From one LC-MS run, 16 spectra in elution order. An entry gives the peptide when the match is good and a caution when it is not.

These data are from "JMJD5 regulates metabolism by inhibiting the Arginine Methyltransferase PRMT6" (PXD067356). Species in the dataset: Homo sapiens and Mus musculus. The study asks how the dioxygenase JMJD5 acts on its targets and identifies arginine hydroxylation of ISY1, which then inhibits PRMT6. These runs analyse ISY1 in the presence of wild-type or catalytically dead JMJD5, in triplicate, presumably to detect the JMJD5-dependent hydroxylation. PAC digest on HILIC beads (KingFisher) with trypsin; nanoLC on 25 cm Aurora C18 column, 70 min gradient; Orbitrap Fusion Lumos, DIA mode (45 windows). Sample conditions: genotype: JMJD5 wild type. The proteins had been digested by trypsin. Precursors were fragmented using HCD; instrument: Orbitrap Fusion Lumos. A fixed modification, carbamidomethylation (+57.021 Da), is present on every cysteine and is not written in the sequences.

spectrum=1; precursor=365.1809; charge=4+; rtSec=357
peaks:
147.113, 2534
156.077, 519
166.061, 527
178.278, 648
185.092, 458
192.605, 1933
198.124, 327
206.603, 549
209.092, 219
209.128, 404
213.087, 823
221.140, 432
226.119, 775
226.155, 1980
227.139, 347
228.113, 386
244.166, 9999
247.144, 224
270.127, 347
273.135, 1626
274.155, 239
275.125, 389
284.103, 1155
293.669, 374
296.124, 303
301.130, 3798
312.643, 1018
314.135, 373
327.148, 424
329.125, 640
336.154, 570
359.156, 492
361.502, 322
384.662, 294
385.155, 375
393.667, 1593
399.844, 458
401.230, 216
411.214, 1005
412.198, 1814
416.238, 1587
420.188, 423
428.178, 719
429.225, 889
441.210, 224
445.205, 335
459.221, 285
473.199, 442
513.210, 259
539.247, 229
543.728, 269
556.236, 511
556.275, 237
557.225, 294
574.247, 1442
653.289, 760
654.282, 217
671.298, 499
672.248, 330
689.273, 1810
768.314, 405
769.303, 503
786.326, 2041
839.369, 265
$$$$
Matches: {"KYHPDTNKDDPK": "90%"}
Mods: none
Elemental formula: C63H96N18O22
Fragment assignments: [(147.113, "y1"), (206.603, "b3-NH3^2+"), (226.155, "y2-H2O"), (227.139, "y2-NH3"), (244.166, "y2"), (273.135, "y7^3+"), (274.155, "b2-H2O"), (296.124, "int(PDT-H2O)"), (312.643, "b5-NH3^2+"), (314.135, "int(PDT)"), (359.156, "int(KDD)"), (401.230, "a3"), (411.214, "b3-H2O"), (412.198, "b3-NH3"), (420.188, "b7-NH3^2+"), (428.178, "int(PDTN)"), (429.225, "b3"), (459.221, "int(DTNK)"), (473.199, "int(NKDD)"), (513.210, "int(YHPD)"), (556.275, "int(PDTNK)"), (671.298, "int(PDTNKD)"), (839.369, "b7-NH3")]

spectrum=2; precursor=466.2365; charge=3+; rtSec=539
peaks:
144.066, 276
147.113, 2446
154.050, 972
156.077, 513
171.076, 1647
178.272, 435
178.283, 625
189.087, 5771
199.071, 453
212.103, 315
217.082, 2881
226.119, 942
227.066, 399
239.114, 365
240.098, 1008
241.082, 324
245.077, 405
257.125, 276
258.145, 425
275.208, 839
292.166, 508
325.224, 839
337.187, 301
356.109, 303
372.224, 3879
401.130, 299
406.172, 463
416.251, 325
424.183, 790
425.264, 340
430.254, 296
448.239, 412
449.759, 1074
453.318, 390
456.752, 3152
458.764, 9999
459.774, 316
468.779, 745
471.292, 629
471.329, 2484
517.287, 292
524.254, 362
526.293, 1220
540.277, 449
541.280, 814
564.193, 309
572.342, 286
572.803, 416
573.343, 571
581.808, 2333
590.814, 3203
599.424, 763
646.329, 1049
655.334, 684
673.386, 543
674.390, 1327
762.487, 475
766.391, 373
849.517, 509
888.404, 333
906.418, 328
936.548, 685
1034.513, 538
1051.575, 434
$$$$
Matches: {"SEEDSSYKPVKK": "99%"}
Mods: none
Elemental formula: C60H97N15O23
Fragment assignments: [(147.113, "y1"), (189.087, "a2"), (199.071, "b2-H2O"), (217.082, "b2"), (227.066, "int(ED-H2O)"), (245.077, "int(ED)"), (275.208, "y2"), (292.166, "int(YK)"), (325.224, "int(KPV)"), (425.264, "y7^2+"), (453.318, "y4-H2O"), (459.774, "y8-H2O^2+"), (468.779, "y8^2+"), (471.329, "y4"), (517.287, "y9-H2O^2+"), (526.293, "y9^2+"), (581.808, "y10-H2O^2+"), (590.814, "y10^2+"), (599.424, "y5"), (646.329, "y11-H2O^2+"), (655.334, "y11^2+"), (762.487, "y6"), (849.517, "y7"), (936.548, "y8"), (1051.575, "y9")]

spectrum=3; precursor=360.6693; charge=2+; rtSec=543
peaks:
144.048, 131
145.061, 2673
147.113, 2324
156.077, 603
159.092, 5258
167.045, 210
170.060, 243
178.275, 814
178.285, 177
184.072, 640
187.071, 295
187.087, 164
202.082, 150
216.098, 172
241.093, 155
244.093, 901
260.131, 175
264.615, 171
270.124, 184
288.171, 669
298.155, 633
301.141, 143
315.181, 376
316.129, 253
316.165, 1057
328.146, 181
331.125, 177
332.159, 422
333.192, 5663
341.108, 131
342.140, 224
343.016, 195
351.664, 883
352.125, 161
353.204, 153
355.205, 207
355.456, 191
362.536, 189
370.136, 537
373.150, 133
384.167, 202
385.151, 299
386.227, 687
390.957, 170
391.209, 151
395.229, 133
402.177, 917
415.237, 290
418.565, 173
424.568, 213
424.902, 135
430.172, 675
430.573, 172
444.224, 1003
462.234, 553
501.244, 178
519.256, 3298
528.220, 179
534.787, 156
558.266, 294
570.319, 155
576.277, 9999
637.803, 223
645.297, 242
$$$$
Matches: {"GSGGEWK": "99%"}
Mods: none
Elemental formula: C31H45N9O11
Taxon: Homo sapiens
Fragment assignments: [(145.061, "b2"), (147.113, "y1"), (159.092, "imm(W)"), (184.072, "b3-H2O"), (187.071, "int(GE)"), (202.082, "b3"), (241.093, "b4-H2O"), (244.093, "int(GGE)"), (260.131, "y4^2+"), (315.181, "y2-H2O"), (316.129, "int(EW)"), (316.165, "y2-NH3"), (331.125, "int(SGGE)"), (332.159, "y6^2+"), (333.192, "y2"), (351.664, "parent-H2O^2+"), (370.136, "b5-H2O"), (373.150, "int(GEW)"), (430.172, "int(GGEW)"), (444.224, "y3-H2O"), (462.234, "y3"), (501.244, "y4-H2O"), (519.256, "y4"), (558.266, "y5-H2O"), (576.277, "y5"), (645.297, "y6-H2O")]

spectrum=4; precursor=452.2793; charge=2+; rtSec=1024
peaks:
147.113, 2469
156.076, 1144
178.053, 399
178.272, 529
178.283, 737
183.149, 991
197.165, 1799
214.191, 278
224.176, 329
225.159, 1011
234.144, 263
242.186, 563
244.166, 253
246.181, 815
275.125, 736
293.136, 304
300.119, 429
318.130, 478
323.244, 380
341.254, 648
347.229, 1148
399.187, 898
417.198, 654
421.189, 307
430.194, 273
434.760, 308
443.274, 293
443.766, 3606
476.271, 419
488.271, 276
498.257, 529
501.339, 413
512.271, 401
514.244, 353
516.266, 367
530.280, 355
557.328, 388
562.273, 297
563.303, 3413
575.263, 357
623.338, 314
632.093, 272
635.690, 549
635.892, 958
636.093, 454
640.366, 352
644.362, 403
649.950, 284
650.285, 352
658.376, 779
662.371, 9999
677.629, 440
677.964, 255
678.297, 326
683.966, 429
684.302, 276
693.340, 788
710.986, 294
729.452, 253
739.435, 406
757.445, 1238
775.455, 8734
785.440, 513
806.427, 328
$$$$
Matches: {"KLVSETVK": "99%"}
Mods: none
Elemental formula: C40H74N10O13
Taxon: Homo sapiens
Fragment assignments: [(147.113, "y1"), (214.191, "a2"), (224.176, "b2-H2O"), (225.159, "b2-NH3"), (242.186, "b2"), (246.181, "y2"), (300.119, "int(SET-H2O)"), (318.130, "int(SET)"), (323.244, "b3-H2O"), (341.254, "b3"), (347.229, "y3"), (417.198, "int(VSET)"), (443.274, "parent-H2O^2+"), (443.766, "parent-NH3^2+"), (476.271, "y4"), (557.328, "b5"), (563.303, "y5"), (640.366, "b6-H2O"), (644.362, "y6-H2O"), (658.376, "b6"), (662.371, "y6"), (729.452, "a7"), (739.435, "b7-H2O"), (757.445, "b7"), (775.455, "y7")]

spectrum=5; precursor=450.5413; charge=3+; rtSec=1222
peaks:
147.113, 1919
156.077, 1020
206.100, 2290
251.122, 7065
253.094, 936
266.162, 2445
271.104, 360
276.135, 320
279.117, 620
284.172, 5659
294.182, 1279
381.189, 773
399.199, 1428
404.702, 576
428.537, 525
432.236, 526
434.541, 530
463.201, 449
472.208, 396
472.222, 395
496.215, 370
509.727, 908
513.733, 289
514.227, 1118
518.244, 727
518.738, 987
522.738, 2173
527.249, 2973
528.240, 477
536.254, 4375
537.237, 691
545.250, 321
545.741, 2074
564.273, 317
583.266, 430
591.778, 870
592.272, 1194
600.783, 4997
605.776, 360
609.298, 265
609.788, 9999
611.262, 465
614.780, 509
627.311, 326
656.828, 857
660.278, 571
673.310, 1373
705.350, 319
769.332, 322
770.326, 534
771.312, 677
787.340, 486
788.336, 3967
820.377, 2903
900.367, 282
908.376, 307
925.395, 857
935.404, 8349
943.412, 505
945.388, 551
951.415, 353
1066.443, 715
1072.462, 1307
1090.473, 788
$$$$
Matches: {"MFQRCLDDHK": "99%"}
Mods: only the fixed ones
Elemental formula: C56H88N18O17S2
Fragment assignments: [(147.113, "y1"), (251.122, "a2"), (253.094, "int(DH)"), (266.162, "y2-H2O"), (276.135, "int(FQ)"), (279.117, "b2"), (284.172, "y2"), (381.189, "y3-H2O"), (399.199, "y3"), (432.236, "int(FQR)"), (472.222, "y7^2+"), (496.215, "y4-H2O"), (514.227, "y4"), (527.249, "y8-H2O^2+"), (536.254, "y8^2+"), (545.250, "int(RCLD)"), (600.783, "y9-H2O^2+"), (609.298, "y5-H2O"), (609.788, "y9^2+"), (627.311, "y5"), (769.332, "y6-H2O"), (787.340, "y6"), (951.415, "b7"), (1066.443, "b8")]

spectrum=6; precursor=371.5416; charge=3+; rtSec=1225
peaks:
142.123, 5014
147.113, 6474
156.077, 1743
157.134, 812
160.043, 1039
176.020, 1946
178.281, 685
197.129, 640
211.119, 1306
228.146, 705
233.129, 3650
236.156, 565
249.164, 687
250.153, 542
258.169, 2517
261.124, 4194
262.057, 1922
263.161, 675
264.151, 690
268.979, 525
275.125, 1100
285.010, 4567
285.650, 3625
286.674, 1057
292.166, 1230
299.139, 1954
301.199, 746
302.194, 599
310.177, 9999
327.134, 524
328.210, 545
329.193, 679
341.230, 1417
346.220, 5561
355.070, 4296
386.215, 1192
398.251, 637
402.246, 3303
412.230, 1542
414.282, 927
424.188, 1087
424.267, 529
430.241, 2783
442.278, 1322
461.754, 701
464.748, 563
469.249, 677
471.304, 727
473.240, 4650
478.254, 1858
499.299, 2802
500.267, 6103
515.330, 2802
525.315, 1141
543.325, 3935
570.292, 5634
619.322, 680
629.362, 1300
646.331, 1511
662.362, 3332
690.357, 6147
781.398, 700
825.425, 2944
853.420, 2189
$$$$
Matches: {"LARTTPYYK": "99%"}
Mods: none
Elemental formula: C52H81N13O14
Taxon: Homo sapiens
Fragment assignments: [(147.113, "y1"), (157.134, "a2"), (263.161, "b5-H2O^2+"), (285.650, "y4^2+"), (292.166, "y2-H2O"), (310.177, "y2"), (329.193, "int(ART)"), (341.230, "b3"), (414.282, "a4"), (424.188, "int(PYY)"), (424.267, "b4-H2O"), (430.241, "int(ARTT)"), (442.278, "b4"), (464.748, "y7^2+"), (473.240, "y3"), (500.267, "y8^2+"), (515.330, "a5"), (525.315, "b5-H2O"), (543.325, "b5"), (570.292, "y4")]

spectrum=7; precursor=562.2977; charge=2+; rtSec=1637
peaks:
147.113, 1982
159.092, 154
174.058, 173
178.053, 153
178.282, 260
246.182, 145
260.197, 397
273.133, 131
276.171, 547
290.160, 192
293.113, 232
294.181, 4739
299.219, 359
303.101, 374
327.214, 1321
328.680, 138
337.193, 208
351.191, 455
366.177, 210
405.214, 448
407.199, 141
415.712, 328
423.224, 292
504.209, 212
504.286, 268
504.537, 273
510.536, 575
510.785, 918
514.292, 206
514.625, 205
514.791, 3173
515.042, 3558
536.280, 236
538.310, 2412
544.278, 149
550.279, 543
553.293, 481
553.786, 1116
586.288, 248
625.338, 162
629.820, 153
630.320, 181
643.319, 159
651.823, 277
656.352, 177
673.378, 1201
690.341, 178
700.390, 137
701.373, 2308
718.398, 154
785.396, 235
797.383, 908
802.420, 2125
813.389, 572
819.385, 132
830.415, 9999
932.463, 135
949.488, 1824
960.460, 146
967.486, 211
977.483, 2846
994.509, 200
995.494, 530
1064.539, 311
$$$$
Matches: {"RGIPNYEFK": "99%"}
Mods: none
Elemental formula: C52H78N14O14
Fragment assignments: [(147.113, "y1"), (276.171, "y2-H2O"), (293.113, "int(YE)"), (294.181, "y2"), (299.219, "a3"), (327.214, "b3"), (351.191, "b6^2+"), (405.214, "y3-H2O"), (407.199, "b7-NH3^2+"), (415.712, "b7^2+"), (423.224, "y3"), (504.209, "int(PNYE)"), (538.310, "b5"), (553.293, "parent-H2O^2+"), (553.786, "parent-NH3^2+"), (586.288, "y4"), (673.378, "a6"), (701.373, "b6"), (797.383, "y6"), (802.420, "a7"), (813.389, "b7-NH3"), (830.415, "b7"), (949.488, "a8"), (960.460, "b8-NH3"), (967.486, "y8"), (977.483, "b8")]

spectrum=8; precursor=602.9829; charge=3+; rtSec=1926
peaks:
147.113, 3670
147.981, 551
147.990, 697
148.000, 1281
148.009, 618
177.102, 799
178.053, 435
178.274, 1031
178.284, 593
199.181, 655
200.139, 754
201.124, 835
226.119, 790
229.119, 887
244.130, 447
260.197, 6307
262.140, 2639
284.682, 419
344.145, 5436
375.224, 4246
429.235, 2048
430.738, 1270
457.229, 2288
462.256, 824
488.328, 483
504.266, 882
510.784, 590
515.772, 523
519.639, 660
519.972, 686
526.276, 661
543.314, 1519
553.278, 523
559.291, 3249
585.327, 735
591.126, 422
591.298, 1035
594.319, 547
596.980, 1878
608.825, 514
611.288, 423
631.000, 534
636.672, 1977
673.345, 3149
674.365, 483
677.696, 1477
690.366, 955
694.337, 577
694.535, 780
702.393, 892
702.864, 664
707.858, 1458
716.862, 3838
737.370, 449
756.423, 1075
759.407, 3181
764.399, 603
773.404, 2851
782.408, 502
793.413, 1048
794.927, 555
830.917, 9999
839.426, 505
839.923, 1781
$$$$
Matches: {"GFLLRDRGSDVESLDK": "90%"}
Mods: none
Elemental formula: C77H127N23O27
Taxon: Homo sapiens
Fragment assignments: [(147.113, "y1"), (177.102, "a2"), (201.124, "int(SL)"), (229.119, "int(VE)"), (244.130, "y2-H2O"), (262.140, "y2"), (344.145, "int(DVE)"), (375.224, "y3"), (429.235, "int(VESL)"), (462.256, "y4"), (553.278, "y10^2+"), (559.291, "b10^2+"), (591.298, "y5"), (596.980, "parent-H2O^3+"), (608.825, "b11^2+"), (673.345, "b12^2+"), (690.366, "y6"), (702.393, "b6"), (707.858, "b13-H2O^2+"), (716.862, "b13^2+"), (764.399, "b14-H2O^2+"), (773.404, "b14^2+"), (793.413, "y14-NH3^2+"), (830.917, "b15^2+")]

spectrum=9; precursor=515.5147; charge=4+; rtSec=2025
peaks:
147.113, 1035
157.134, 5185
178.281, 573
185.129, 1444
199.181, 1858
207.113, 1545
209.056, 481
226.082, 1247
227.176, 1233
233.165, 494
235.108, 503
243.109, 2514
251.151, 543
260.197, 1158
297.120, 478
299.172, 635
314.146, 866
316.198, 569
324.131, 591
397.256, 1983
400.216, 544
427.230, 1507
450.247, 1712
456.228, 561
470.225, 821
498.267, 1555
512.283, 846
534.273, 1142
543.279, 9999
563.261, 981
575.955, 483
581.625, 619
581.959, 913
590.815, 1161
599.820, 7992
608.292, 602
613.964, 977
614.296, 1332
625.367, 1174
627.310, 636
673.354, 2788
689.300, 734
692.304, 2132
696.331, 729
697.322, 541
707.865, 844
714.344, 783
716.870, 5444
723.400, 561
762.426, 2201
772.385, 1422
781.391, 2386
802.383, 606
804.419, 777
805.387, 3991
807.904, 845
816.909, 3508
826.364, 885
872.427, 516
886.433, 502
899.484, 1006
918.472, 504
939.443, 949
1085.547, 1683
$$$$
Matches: {"ALNQAESFIGEHHLDHLK": "99%"}
Mods: none
Elemental formula: C91H139N27O28
Taxon: Homo sapiens
Fragment assignments: [(147.113, "y1"), (157.134, "a2"), (185.129, "b2"), (207.113, "int(SF-CO)"), (235.108, "int(SF)"), (243.109, "int(NQ)"), (251.151, "int(HL)"), (260.197, "y2"), (299.172, "b3"), (314.146, "int(NQA)"), (324.131, "int(GEH)"), (397.256, "y3"), (400.216, "y10^3+"), (427.230, "b4"), (450.247, "y7^2+"), (498.267, "b5"), (512.283, "y4"), (534.273, "y9-H2O^2+"), (543.279, "y9^2+"), (590.815, "y10-H2O^2+"), (599.820, "y10^2+"), (625.367, "y5"), (627.310, "b6"), (673.354, "y11^2+"), (696.331, "b7-H2O"), (697.322, "b7-NH3"), (707.865, "y12-H2O^2+"), (714.344, "b7"), (716.870, "y12^2+"), (762.426, "y6"), (772.385, "y13-H2O^2+"), (781.391, "y13^2+"), (807.904, "y14-H2O^2+"), (816.909, "y14^2+"), (872.427, "y15-NH3^2+"), (899.484, "y7"), (1085.547, "y9")]
Further peaks fit a co-eluting peptide: LLIEMEQR, charge 2, m/z 516.28; its peaks: b2 227.176, y4 563.261, y5 692.304, y6 805.387, y7 918.472

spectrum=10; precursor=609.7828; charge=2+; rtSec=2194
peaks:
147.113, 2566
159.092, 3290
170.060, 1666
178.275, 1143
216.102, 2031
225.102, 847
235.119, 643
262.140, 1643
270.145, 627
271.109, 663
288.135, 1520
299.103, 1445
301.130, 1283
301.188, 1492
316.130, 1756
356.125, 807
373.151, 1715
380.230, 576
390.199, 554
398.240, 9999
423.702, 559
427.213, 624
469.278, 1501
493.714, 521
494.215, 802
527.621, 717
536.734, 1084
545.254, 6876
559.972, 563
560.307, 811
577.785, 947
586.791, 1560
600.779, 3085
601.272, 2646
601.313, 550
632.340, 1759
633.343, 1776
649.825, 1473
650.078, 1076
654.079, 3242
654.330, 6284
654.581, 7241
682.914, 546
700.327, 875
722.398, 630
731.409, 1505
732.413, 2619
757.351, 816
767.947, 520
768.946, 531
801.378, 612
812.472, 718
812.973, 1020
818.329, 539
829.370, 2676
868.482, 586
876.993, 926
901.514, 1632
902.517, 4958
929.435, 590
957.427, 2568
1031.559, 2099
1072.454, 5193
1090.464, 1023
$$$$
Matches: {"DKQQAEENEK": "70%"}
Fragment assignments: [(147.113, "y1"), (316.130, "y5-NH3^2+"), (390.199, "y3"), (536.734, "b9^2+"), (600.779, "parent-H2O^2+"), (601.272, "parent-NH3^2+"), (700.327, "b6"), (801.378, "a7"), (829.370, "b7"), (957.427, "y8-H2O"), (1072.454, "b9")]
Further peaks fit a co-eluting peptide: WEGLVYAPPGK, charge 2, m/z 608.82; its peaks: y3 301.188, b3 373.151, y4 398.240, y5 469.278, y6 632.340, y7 731.409, y9 901.514

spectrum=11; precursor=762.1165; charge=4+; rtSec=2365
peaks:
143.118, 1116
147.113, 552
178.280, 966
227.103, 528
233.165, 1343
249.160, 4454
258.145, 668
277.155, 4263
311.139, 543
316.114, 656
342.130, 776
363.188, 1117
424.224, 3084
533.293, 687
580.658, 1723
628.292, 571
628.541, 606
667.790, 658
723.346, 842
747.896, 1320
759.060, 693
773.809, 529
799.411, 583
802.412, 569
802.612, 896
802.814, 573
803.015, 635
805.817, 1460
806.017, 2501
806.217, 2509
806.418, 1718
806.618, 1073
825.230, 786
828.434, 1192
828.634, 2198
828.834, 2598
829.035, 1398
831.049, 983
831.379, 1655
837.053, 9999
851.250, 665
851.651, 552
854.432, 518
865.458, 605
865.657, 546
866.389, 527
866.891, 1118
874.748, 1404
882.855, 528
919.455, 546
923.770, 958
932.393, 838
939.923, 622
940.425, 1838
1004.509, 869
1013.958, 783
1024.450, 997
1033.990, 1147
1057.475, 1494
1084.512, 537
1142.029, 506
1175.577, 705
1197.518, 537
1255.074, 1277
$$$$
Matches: {"LYFLPEDTPQGRNSDHGEDEVIAVSEK": "90%"}
Mods: none
Elemental formula: C132H201N35O48
Fragment assignments: [(147.113, "y1"), (249.160, "a2"), (258.145, "y2-H2O"), (277.155, "b2"), (342.130, "int(PED)"), (363.188, "y3"), (424.224, "b3"), (533.293, "y5"), (723.346, "y20^3+"), (837.053, "y23^3+"), (874.748, "y24^3+"), (923.770, "y25^3+"), (1033.990, "y19^2+"), (1084.512, "y20^2+"), (1142.029, "y21^2+"), (1175.577, "y11"), (1255.074, "y23^2+")]

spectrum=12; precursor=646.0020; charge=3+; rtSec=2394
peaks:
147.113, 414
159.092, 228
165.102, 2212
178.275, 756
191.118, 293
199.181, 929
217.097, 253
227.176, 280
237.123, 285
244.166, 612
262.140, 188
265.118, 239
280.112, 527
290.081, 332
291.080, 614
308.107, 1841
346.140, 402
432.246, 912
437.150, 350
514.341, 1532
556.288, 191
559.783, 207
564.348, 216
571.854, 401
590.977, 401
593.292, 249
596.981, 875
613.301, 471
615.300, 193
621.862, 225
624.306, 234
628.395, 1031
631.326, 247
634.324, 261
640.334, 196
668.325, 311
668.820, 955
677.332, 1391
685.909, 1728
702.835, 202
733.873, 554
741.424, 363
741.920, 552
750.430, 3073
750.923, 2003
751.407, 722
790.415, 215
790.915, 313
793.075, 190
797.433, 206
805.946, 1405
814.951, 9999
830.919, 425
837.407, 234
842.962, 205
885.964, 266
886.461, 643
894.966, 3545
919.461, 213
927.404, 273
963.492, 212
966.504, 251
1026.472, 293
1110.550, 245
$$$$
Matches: {"FCEEDIDQILLRRTK": "99%"}
Mods: only the fixed ones
Elemental formula: C83H138N24O27S
Fragment assignments: [(147.113, "y1"), (199.181, "int(IL-CO)"), (227.176, "int(IL)"), (280.112, "a2"), (290.081, "int(CE)"), (308.107, "b2"), (437.150, "b3"), (514.341, "y8^2+"), (571.854, "y9^2+"), (596.981, "y14^3+"), (628.395, "y10^2+"), (640.334, "parent-NH3^3+"), (685.909, "y11^2+"), (741.424, "y12-H2O^2+"), (741.920, "y12-NH3^2+"), (750.430, "y12^2+"), (805.946, "y13-H2O^2+"), (814.951, "y13^2+"), (885.964, "y14-H2O^2+"), (886.461, "y14-NH3^2+"), (894.966, "y14^2+")]

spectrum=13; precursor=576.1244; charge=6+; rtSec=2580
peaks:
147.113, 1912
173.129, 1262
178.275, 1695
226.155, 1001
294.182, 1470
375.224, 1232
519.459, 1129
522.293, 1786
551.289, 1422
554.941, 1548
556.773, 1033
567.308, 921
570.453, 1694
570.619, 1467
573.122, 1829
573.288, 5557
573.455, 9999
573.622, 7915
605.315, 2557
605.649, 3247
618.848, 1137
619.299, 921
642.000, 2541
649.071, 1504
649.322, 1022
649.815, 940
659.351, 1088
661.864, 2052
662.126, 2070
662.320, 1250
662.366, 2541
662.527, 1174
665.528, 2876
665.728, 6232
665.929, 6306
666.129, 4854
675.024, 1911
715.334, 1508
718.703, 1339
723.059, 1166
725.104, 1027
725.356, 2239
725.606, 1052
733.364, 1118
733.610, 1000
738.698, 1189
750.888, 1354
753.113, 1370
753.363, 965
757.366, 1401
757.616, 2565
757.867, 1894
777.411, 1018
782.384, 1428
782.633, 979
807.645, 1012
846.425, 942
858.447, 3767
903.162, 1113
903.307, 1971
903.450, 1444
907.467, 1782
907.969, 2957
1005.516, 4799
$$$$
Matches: {"KPTVEGFTHDWMVFVRGPEHSNIQHFVEK": "90%"}
Mods: none
Elemental formula: C158H231N43O43S
Fragment assignments: [(147.113, "y1"), (226.155, "b2"), (375.224, "y3"), (522.293, "y4"), (551.289, "y9^2+"), (556.773, "b10^2+"), (573.122, "parent-H2O^6+"), (573.288, "parent-NH3^6+"), (573.455, "parent-NH3^6+ isotope"), (573.622, "parent-NH3^6+ 2nd isotope"), (642.000, "y16^3+"), (649.815, "b11^2+"), (659.351, "y5"), (675.024, "y17^3+"), (715.334, "b12^2+"), (718.703, "y18^3+"), (738.698, "b19^3+")]

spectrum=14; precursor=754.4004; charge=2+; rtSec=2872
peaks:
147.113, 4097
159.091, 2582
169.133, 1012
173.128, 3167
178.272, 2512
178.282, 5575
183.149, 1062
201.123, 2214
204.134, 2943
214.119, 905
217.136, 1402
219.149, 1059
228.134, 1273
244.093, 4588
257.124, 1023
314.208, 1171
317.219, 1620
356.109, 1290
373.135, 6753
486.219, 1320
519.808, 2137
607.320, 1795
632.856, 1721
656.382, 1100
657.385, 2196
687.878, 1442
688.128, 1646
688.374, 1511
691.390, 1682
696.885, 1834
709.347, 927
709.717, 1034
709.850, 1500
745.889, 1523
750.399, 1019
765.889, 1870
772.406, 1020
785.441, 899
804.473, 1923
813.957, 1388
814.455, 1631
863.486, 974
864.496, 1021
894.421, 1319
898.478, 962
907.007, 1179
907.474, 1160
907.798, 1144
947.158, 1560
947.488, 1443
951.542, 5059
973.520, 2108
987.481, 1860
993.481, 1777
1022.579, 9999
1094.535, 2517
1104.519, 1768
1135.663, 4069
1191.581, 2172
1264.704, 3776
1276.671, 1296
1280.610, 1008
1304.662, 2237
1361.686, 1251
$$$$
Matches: {"DQEIAFLRSMLGK": "99%"}
Mods: none
Elemental formula: C66H110N18O20S
Fragment assignments: [(147.113, "y1"), (204.134, "y2"), (244.093, "b2"), (317.219, "y3"), (356.109, "b3-NH3"), (373.135, "b3"), (486.219, "b4"), (632.856, "y11^2+"), (687.878, "y12-H2O^2+"), (688.374, "y12-NH3^2+"), (691.390, "y6"), (696.885, "y12^2+"), (745.889, "parent-NH3^2+"), (804.473, "y7"), (951.542, "y8"), (1022.579, "y9"), (1135.663, "y10"), (1191.581, "b10"), (1264.704, "y11"), (1276.671, "a11"), (1304.662, "b11"), (1361.686, "b12")]

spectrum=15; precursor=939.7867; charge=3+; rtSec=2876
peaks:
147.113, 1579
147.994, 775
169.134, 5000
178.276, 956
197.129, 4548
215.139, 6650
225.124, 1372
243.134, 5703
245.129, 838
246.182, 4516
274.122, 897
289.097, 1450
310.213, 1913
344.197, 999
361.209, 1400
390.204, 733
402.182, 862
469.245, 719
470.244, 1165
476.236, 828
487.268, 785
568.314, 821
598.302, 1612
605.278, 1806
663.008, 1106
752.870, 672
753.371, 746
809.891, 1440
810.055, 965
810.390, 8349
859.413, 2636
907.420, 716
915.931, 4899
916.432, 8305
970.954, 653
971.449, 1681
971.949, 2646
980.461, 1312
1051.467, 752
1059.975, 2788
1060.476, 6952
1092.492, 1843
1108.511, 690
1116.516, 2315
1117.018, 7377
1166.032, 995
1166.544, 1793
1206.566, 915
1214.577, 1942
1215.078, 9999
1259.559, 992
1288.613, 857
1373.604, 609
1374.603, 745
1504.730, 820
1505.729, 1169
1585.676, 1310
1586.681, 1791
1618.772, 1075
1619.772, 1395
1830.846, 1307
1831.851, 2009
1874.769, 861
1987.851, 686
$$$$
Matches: {"ELFPVLCQPDNPSVRTMLDEDDVK": "99%"}
Mods: only the fixed ones
Elemental formula: C121H193N31O42S2
Taxon: Homo sapiens
Fragment assignments: [(147.113, "y1"), (215.139, "a2"), (225.124, "b2-H2O"), (243.134, "b2"), (246.182, "y2"), (310.213, "int(PVL)"), (344.197, "int(FPV)"), (361.209, "y3"), (390.204, "b3"), (402.182, "int(LCQ)"), (469.245, "b4-H2O"), (470.244, "int(PVLC)"), (476.236, "y4"), (568.314, "b5-H2O"), (598.302, "int(PVLCQ)"), (605.278, "y5"), (752.870, "y13^2+"), (753.371, "y13^2+ isotope"), (809.891, "y14^2+"), (810.055, "y21^3+"), (907.420, "y16-NH3^2+"), (915.931, "y16^2+"), (916.432, "y16^2+ isotope"), (970.954, "y17-H2O^2+"), (971.449, "y17-NH3^2+"), (971.949, "y17-NH3^2+ isotope"), (1051.467, "y18-NH3^2+"), (1059.975, "y18^2+"), (1060.476, "y18^2+ isotope"), (1116.516, "y19^2+"), (1214.577, "y21^2+"), (1504.730, "y13"), (1505.729, "y13 isotope"), (1618.772, "y14"), (1619.772, "y14 isotope"), (1830.846, "y16"), (1831.851, "y16 isotope")]

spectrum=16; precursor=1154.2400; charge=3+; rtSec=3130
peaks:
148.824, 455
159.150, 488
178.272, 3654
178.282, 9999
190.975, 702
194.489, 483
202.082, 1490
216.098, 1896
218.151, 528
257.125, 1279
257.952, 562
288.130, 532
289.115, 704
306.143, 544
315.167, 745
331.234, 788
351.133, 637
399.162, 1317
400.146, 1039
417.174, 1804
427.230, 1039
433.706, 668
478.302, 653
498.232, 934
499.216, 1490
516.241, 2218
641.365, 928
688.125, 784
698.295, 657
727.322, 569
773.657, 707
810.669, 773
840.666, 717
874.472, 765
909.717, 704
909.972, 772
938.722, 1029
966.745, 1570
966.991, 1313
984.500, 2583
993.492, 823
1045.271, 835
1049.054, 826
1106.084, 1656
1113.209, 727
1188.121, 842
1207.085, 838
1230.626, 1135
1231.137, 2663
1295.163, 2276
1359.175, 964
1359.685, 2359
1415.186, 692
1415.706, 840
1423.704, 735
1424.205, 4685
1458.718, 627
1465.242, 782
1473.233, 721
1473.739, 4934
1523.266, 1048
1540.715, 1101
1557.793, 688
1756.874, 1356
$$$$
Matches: {"SNSQVVEEQSYLLNIAEVQAVSRCDYFLAK": "90%"}
Mods: only the fixed ones
Elemental formula: C151H238N40O51S
Fragment assignments: [(202.082, "b2"), (218.151, "y2"), (289.115, "b3"), (315.167, "int(SQV)"), (331.234, "y3"), (399.162, "b4-H2O"), (400.146, "b4-NH3"), (417.174, "b4"), (478.302, "y4"), (498.232, "b5-H2O"), (499.216, "b5-NH3"), (516.241, "b5"), (641.365, "y5"), (727.322, "b7-NH3"), (1049.054, "y18^2+"), (1230.626, "y21^2+"), (1231.137, "y21^2+ isotope"), (1359.175, "y23^2+"), (1359.685, "y23^2+ isotope"), (1415.186, "y24-NH3^2+"), (1423.704, "y24^2+"), (1473.233, "y25^2+"), (1756.874, "y15")]